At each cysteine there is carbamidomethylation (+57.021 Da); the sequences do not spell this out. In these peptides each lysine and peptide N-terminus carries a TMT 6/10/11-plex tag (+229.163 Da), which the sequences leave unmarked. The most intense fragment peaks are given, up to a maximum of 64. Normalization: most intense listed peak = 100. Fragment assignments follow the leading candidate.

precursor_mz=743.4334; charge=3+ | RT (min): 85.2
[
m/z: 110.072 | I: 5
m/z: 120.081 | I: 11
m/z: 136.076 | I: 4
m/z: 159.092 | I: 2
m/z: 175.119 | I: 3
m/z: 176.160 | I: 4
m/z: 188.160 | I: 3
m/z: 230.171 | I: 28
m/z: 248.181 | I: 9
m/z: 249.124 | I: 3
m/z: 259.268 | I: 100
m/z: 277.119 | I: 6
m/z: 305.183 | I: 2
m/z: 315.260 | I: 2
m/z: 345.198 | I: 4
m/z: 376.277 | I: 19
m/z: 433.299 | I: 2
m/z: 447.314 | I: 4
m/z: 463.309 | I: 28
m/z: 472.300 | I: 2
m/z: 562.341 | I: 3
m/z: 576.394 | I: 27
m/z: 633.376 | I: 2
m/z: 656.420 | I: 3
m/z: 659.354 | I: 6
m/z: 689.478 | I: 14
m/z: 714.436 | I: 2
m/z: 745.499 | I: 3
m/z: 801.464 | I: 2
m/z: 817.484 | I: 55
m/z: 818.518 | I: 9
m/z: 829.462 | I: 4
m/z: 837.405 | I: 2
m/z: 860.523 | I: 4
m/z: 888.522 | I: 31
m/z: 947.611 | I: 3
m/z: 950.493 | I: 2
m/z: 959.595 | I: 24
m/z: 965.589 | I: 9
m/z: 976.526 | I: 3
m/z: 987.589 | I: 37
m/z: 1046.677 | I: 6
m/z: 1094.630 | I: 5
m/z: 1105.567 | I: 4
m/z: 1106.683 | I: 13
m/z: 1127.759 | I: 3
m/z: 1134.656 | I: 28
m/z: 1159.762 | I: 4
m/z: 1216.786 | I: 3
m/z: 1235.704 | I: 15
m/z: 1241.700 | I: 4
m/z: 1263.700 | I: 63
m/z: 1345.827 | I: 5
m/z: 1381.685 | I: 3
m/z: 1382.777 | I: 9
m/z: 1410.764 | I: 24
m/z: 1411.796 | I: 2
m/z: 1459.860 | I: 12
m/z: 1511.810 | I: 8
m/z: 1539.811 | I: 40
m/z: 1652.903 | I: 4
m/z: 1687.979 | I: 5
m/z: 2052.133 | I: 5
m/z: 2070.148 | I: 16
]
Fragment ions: y1+ 376.277; y2+ 463.309; y3+ 576.394; y4+ 689.478; y5+ 818.518; y6+ 965.589; y7+ 1094.630; y8+ 1241.700; y10+ 1411.796; b1+ 345.198; b3+ 817.484; b4+ 888.522; b5+ 987.589; b6+ 1134.656; b7+ 1263.700; b8+ 1410.764; b9+ 1539.811; b10+ 1652.903; a4+ 860.523; a5+ 959.595; a7+ 1235.704; a8+ 1382.777; a9+ 1511.810; internal-FE-CO 249.124; internal-FE 277.119; imm F 120.081; tag ion 230.171
Best match: DKDAVFEFEILSK (confidence 0.99)
Elemental formula: C95[13C]12H169N18[15N]3O29
Monoisotopic mass: 2227.2709 Da
Precursor mass error: +3.4 ppm
Backbone bonds with an ion: 11 of 12
From protein: Ribosome-binding ATPase YchF (ychF, P37518)
Residues: 155-167
Organism: Bacillus subtilis
Order taken from the database: K2-D3

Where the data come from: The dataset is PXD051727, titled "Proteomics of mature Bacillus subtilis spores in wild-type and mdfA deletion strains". Taxonomy: Bacillus subtilis PY79. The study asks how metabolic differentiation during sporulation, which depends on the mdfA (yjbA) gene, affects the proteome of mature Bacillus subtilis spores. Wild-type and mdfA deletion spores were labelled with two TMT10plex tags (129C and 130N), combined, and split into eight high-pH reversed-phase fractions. The sample: strain: PY79; material: mature spores; extract: high pH reversed-phase peptide fraction; fraction: 5. The proteins underwent trypsin digestion. The peptides were measured on Orbitrap Fusion.